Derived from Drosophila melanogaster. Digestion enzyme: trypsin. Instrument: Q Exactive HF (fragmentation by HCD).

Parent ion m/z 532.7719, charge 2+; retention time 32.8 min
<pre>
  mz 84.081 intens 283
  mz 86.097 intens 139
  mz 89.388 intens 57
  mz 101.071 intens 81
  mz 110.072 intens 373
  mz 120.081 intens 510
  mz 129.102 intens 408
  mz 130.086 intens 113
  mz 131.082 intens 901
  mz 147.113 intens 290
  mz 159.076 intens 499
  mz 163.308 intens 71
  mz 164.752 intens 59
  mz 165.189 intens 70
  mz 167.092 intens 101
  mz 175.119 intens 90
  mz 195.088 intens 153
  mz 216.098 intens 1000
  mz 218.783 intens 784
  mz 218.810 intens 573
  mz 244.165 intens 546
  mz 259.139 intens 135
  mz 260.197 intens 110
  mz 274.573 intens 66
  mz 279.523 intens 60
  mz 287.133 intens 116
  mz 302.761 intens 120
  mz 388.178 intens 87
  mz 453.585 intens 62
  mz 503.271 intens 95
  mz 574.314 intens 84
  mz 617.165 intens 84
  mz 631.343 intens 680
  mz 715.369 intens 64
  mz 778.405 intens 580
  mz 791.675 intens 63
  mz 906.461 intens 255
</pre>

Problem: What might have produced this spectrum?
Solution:
- SAGAFGATSAPK	0.99

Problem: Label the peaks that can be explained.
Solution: 84.08 (immonium K-NH3), 120.08 (immonium F), 129.10 (y1-H2O), 130.09 (y1-NH3), 131.08 (a2), 147.11 (y1), 159.08 (b2), 216.10 (b3), 244.17 (y2), 259.14 (a4), 287.13 (b4), 574.31 (y6), 631.34 (y7), 778.41 (y8), 906.46 (y10)